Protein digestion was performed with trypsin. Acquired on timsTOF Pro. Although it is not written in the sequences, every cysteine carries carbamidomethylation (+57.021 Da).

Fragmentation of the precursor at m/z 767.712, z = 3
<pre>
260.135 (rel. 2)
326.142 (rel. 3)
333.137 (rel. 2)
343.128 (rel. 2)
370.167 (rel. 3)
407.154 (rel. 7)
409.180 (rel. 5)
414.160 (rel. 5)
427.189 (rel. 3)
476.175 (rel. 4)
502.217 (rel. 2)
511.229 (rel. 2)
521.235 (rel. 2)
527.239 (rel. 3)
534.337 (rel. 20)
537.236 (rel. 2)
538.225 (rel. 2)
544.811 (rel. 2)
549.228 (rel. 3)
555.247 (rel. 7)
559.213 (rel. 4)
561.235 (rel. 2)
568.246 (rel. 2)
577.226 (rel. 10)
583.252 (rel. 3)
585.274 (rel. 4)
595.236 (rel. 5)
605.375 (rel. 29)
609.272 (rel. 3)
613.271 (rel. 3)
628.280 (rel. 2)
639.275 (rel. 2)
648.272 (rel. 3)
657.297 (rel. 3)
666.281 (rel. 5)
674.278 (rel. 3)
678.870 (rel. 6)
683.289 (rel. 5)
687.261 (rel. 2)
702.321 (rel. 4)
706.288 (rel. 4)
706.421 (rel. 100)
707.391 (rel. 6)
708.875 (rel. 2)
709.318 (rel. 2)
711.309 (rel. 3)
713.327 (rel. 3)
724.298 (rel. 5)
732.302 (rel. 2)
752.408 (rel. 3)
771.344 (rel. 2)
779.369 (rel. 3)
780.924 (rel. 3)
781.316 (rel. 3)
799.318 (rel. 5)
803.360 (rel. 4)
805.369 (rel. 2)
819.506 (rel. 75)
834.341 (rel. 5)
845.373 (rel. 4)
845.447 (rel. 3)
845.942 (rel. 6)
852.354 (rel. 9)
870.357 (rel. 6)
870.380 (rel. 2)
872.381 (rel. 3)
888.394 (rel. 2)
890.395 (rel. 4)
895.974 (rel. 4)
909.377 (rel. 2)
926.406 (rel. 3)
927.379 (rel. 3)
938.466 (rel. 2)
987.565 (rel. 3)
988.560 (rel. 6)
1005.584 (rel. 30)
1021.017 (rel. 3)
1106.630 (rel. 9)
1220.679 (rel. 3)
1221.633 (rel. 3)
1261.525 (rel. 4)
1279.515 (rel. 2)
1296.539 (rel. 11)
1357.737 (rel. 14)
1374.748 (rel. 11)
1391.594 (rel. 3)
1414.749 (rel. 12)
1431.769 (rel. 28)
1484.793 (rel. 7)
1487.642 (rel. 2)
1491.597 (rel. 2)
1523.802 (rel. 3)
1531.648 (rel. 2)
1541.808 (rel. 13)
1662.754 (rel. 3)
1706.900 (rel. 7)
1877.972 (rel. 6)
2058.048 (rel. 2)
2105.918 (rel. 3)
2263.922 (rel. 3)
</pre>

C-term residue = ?
It is arginine (R).

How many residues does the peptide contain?
22 residues.

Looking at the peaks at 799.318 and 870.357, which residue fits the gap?
The interval measures 71.039 and matches alanine (A), residue mass 71.037.

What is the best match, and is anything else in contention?
DGAYSTFGAGPGNTWLTAFVLR
Estimated probability: 0.99

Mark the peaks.
m/z 534.337: y4
m/z 605.375: y5
m/z 706.421: y6
m/z 819.506: y7
m/z 1005.584: y8
m/z 1106.630: y9
m/z 1220.679: y10
m/z 1374.748: y12
m/z 1431.769: y13
m/z 1706.900: y16
m/z 2058.048: y19
m/z 407.154: b4
m/z 595.236: b6
m/z 799.318: b8
m/z 870.357: b9
m/z 927.379: b10
m/z 1296.539: b14
m/z 987.565: y8-H2O
m/z 988.560: y8-NH3
m/z 544.811: y9-H2O++
m/z 678.870: y12-H2O++
m/z 1414.749: y13-NH3
m/z 707.391: y13-H2O++
m/z 1484.793: y14-H2O
m/z 1541.808: y15-H2O
m/z 845.447: y16-NH3++
m/z 1021.017: y19-NH3++
m/z 476.175: b5-H2O
m/z 577.226: b6-H2O
m/z 724.298: b7-H2O
m/z 781.316: b8-H2O
m/z 852.354: b9-H2O
m/z 909.377: b10-H2O
m/z 1279.515: b14-NH3
m/z 326.142: internal GPGN
m/z 845.942: y16-NH3++ M+1

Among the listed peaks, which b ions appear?
b4, b6, b8, b9, b10 and b14.

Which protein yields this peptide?
Alpha-2-macroglobulin-like (LOC116038988, A0A8C9XM70, Sander lucioperca), residues 1032 to 1053; number of other genes with the same peptide: 9.

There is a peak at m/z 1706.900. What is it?
What appears at m/z 1706.900 is y16, namely the last 16 residues (FGAGPGNTWLTAFVLR), charge 1+.

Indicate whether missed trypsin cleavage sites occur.
Missed cleavages: none.